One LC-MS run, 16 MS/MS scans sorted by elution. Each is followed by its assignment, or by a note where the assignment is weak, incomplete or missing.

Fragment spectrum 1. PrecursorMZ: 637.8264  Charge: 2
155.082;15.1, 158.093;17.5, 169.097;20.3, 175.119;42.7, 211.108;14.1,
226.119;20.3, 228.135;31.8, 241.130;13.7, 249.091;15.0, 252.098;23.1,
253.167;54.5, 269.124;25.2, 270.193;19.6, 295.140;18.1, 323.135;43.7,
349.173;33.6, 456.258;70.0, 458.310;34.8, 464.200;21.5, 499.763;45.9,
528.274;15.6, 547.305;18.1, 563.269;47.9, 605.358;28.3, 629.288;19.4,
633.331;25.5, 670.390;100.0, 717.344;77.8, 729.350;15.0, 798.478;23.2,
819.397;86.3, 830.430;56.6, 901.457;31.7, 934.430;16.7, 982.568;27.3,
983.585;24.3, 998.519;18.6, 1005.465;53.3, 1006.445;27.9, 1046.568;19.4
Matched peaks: none
Best candidate: no reliable match
Precursor neutral mass: 1273.638 Da

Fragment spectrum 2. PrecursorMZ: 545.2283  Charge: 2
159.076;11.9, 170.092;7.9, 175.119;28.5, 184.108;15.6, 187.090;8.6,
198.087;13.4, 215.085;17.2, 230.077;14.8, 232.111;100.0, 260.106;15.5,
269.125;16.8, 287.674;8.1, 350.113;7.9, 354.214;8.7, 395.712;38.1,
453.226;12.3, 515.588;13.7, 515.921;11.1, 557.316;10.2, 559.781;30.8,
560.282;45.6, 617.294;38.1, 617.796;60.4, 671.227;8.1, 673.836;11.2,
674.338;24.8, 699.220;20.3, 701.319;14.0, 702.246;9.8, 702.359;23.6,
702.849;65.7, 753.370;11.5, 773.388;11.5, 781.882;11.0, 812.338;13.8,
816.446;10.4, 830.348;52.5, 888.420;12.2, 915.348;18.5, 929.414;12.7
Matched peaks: 830.348: y6, 929.414: y7, 260.106: b2, 699.220: b5, 812.338: y6-H2O, 232.111: a2, 671.227: a5
Best candidate: C[+57.0215]VEQC[+57.0215]PFK with a sodium ion in place of a proton (+21.982 Da) (unlocalised)
Probability correct: 0.40
Not ruled out: none found
Precursor neutral mass: 1088.442 Da

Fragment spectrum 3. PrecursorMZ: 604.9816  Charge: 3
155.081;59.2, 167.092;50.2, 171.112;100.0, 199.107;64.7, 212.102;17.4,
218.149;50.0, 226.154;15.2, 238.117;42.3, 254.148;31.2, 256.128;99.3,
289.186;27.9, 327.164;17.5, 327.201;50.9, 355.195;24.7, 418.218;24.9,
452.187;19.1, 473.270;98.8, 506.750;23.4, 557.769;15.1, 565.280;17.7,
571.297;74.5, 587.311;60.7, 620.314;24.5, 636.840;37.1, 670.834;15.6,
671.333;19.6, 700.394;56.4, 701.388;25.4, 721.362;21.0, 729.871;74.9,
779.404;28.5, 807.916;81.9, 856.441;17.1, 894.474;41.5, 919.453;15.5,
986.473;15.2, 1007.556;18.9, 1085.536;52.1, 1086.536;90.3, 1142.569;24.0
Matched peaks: 218.149: y2, 289.186: y3, 894.474: y8, 1007.556: y9, 636.840: y11^2+, 729.871: y13^2+, 779.404: y14^2+, 807.916: y15^2+, 856.441: y16^2+, 571.297: y16^3+, 199.107: b2, 256.128: b3, 355.195: b4, 919.453: b9, 721.362: y13-NH3^2+, 238.117: b3-H2O, 171.112: a2, 327.201: a4, 155.081: int(PG), 254.148: int(PGV), 452.187: int(GEHQ)
Best candidate: TPGVGEHQLHINP[+15.9949]QAAK
Probability correct: 0.25
Not ruled out: TPGVGEHQLH[+15.9949]INPQAAK (confidence 0.25); TPGVGEHQIH[+15.9949]INPQAAK (confidence 0.25)
Precursor neutral mass: 1811.923 Da

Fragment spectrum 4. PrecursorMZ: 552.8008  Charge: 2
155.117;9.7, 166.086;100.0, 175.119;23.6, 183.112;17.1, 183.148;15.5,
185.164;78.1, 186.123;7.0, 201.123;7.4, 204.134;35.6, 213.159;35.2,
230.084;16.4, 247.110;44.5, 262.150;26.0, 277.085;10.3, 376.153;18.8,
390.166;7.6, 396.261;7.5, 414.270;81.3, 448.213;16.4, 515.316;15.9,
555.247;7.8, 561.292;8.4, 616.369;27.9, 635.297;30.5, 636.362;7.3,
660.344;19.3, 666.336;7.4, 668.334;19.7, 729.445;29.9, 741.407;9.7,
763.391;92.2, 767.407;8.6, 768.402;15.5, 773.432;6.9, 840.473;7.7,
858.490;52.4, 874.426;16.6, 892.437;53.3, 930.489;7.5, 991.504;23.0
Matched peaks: none
Best candidate: no peptide assigned
Precursor neutral mass: 1103.587 Da

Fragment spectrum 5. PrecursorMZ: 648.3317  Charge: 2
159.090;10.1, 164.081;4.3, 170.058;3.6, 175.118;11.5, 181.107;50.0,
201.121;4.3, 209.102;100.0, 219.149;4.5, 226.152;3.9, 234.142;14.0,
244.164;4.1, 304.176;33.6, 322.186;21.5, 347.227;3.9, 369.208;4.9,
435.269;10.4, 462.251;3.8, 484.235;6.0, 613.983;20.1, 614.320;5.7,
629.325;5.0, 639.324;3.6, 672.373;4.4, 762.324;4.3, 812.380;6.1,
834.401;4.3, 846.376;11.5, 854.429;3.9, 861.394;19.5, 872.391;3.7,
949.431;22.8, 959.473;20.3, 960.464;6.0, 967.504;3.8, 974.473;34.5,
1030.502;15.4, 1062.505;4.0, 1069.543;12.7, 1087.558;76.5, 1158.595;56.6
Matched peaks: 234.142: y2, 347.227: y3, 462.251: y4, 762.324: y6, 861.394: y7, 974.473: y8, 1087.558: y9, 1158.595: y10, 209.102: b2, 322.186: b3, 435.269: b4, 834.401: b7, 949.431: b8, 1062.505: b9, 1069.543: y9-H2O, 304.176: b3-H2O, 181.107: a2, 639.324: precursor-H2O^2+, 201.121: int(LS)
Best candidate: HALIVYDDLSK and a sodium ion in place of a proton (+21.982 Da), position not fixed by the fragments
Probability correct: 0.90
Not ruled out: none found
Precursor neutral mass: 1294.649 Da

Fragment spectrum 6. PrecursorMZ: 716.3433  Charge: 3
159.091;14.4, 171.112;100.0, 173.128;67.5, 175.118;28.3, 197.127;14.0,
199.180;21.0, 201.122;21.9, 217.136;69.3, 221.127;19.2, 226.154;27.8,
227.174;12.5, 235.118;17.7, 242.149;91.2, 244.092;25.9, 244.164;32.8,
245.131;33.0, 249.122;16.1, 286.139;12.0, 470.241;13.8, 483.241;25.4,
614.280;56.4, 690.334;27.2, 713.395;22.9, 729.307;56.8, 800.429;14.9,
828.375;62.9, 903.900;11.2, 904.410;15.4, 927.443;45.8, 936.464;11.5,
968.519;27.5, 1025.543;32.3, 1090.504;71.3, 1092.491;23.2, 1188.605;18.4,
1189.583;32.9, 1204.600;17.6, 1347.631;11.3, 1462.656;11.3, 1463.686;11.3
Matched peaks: none
Best candidate: not identified
Precursor neutral mass: 2146.008 Da

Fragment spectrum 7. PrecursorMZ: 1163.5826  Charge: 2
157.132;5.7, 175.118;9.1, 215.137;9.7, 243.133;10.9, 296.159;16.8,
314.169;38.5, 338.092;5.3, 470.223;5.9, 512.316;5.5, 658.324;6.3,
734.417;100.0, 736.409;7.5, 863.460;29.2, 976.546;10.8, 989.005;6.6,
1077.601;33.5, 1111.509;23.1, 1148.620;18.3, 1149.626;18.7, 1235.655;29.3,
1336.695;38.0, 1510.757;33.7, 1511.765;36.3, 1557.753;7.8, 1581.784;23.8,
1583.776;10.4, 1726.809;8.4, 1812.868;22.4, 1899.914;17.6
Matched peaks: 175.118: y1, 734.417: y6, 863.460: y7, 976.546: y8, 1077.601: y9, 1148.620: y10, 1235.655: y11, 1336.695: y12, 1510.757: y13, 1581.784: y14, 1812.868: y17, 1899.914: y18, 243.133: b2, 314.169: b3, 296.159: b3-H2O, 215.137: a2, 1149.626: y10 M+1, 1511.765: y13 M+1
Best candidate: EIALSSGSAC[+71.0371]TSATLEPSYVLR
Probability correct: 0.90
Not ruled out: none found
Matched intensity: 84% | Protein: Cysteine desulfurase IscS (iscS, A0ABM8QWA2) | Precursor neutral mass: 2325.151 Da | Order taken from the database: E1-I2, S6-S8, P17-L21

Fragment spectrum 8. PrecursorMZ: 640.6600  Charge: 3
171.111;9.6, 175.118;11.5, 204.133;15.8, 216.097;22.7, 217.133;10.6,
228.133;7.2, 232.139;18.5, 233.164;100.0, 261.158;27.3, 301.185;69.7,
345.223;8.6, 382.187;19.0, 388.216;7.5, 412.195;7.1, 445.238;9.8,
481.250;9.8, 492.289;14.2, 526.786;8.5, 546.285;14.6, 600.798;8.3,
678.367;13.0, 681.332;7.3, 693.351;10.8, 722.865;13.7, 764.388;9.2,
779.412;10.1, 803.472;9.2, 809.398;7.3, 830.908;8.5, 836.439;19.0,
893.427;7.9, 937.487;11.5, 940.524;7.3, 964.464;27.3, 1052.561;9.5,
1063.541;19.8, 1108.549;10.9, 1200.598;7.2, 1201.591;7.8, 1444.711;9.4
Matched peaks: none
Best candidate: unknown
Precursor neutral mass: 1918.958 Da

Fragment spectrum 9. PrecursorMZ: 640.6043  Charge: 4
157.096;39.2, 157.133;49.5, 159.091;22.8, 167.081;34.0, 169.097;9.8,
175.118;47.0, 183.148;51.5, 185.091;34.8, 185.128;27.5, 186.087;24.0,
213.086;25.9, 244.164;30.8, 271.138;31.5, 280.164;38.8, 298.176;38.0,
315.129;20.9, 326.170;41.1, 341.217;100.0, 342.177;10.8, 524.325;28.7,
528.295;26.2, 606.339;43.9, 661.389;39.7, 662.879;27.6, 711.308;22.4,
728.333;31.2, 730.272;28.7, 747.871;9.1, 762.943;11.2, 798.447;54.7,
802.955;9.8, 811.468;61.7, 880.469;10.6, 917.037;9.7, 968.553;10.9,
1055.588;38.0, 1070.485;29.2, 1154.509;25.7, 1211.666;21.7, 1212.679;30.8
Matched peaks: none
Best candidate: unassigned
Precursor neutral mass: 2558.388 Da

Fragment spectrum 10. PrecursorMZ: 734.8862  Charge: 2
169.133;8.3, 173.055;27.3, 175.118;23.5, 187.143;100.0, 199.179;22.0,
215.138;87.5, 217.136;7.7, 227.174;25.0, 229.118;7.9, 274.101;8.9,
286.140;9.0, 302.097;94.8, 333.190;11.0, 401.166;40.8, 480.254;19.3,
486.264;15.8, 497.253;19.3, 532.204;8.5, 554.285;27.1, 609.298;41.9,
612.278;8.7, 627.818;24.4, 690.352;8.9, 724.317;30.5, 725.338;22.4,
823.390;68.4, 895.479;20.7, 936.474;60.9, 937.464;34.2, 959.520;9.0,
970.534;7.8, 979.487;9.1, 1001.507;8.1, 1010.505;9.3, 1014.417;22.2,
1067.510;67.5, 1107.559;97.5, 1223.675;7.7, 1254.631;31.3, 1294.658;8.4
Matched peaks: 895.479: y9, 1010.505: y10, 1107.559: y11, 554.285: y11^2+, 1254.631: y12, 627.818: y12^2+, 215.138: b2, 187.143: a2
Best candidate: TLFPDTAGLIEAAK and a sodium ion in place of a proton (+21.982 Da), position not fixed by the fragments
Probability correct: 0.40
Not ruled out: none found
Precursor neutral mass: 1467.758 Da

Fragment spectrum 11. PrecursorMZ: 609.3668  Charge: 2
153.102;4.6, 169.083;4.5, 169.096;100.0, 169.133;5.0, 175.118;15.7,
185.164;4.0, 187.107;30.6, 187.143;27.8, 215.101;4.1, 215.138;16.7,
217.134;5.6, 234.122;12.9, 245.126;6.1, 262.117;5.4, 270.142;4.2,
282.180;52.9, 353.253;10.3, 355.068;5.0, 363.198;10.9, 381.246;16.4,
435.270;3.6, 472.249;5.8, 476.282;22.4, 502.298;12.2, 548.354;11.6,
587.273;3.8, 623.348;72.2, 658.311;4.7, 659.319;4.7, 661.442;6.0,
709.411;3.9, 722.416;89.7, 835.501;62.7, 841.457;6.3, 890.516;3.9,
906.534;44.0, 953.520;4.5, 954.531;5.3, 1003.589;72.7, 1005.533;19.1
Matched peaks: 175.118: y1, 363.198: y3, 476.282: y4, 623.348: y5, 722.416: y6, 835.501: y7, 906.534: y8, 1003.589: y9, 502.298: y9^2+, 215.138: b2, 245.126: y2-NH3, 187.143: a2, 169.096: int(PA), 270.142: int(TPA), 282.180: int(PAI), 381.246: int(PAIV)
Best candidate: LTPAIVFLTSR
Probability correct: 0.99
Not ruled out: none found
Matched intensity: 78% | Protein: Putative Helicase (C-terminal) (NITMOv2_2415, A0A0K2GCZ6) | Precursor neutral mass: 1216.719 Da | Order taken from the database: L1-T2, T9-S10

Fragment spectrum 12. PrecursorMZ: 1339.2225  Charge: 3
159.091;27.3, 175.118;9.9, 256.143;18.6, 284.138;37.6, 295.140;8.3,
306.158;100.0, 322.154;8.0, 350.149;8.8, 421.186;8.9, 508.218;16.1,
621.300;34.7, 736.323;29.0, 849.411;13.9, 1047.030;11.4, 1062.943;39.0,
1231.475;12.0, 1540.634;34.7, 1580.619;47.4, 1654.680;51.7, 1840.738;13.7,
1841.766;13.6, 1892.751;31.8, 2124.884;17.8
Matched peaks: none
Best candidate: none found
Precursor neutral mass: 4014.646 Da

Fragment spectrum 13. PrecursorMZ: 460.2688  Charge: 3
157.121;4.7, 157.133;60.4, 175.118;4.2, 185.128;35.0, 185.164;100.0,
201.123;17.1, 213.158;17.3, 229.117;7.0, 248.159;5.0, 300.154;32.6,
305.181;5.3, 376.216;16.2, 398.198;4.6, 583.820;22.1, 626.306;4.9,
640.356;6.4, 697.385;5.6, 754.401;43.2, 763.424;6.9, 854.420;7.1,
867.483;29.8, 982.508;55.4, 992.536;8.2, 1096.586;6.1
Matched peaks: none
Best candidate: none found
Precursor neutral mass: 1377.785 Da

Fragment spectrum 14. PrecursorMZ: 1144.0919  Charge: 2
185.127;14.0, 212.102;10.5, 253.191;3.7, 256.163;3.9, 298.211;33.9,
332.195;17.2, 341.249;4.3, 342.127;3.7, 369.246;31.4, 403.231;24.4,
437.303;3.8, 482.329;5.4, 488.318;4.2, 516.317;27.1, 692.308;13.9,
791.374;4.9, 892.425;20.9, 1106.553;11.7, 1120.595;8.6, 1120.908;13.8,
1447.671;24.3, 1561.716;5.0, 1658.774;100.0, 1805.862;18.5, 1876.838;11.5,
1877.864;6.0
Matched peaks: 692.308: y7, 791.374: y8, 892.425: y9, 1106.553: y11, 1447.671: y14, 1561.716: y15, 1658.774: y16, 185.127: b2, 298.211: b3, 482.329: b5, 212.102: int(PN), 332.195: int(IAF), 342.127: int(PED), 369.246: int(AIIA)
Best candidate: LAIIAFPNPEDTITVGTAGC[+57.0215]GR[+14.0157]
Probability correct: 0.35
Not ruled out: none found
Precursor neutral mass: 2286.169 Da

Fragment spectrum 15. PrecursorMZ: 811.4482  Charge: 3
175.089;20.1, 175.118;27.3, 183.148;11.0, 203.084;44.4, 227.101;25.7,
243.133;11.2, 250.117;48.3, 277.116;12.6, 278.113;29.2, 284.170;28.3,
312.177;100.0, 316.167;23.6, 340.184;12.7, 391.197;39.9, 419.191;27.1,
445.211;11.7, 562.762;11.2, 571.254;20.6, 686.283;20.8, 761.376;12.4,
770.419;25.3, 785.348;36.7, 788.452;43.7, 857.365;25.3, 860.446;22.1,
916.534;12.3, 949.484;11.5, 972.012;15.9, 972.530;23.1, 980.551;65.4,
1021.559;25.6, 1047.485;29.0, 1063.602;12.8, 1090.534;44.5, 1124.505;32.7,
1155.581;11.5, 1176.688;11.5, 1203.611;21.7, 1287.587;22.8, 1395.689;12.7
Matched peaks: 175.118: y1, 770.419: y6, 980.551: y8, 1021.559: y18^2+, 278.113: b2, 391.197: b3, 1155.581: b10, 250.117: a2
Best candidate: NYLVDLGKTEAILPIQEQIPR with a sodium ion in place of a proton (+21.982 Da); the site is not settled
Probability correct: 0.40
Not ruled out: none found
Precursor neutral mass: 2431.323 Da

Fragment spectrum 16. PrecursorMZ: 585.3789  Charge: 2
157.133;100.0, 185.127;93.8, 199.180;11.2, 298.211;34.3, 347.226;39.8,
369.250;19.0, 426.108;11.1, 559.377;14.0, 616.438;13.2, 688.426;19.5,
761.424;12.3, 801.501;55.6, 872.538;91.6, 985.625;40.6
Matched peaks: 801.501: y6, 872.538: y7, 985.625: y8, 185.127: b2, 298.211: b3, 369.250: b4, 157.133: a2
Best candidate: IALANR[+14.0157]KLTR
Probability correct: 0.20
Not ruled out: IALANRK[+14.0157]LTR (confidence 0.10)
Precursor neutral mass: 1168.743 Da

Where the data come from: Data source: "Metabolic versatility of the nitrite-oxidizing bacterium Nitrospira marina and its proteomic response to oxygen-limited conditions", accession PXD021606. The sample was sourced from Nitrospira marina Nb-295. Experimental condition: strain: Nb-295; material: cells. Enzyme used for proteolysis: trypsin. Instrument | Q Exactive.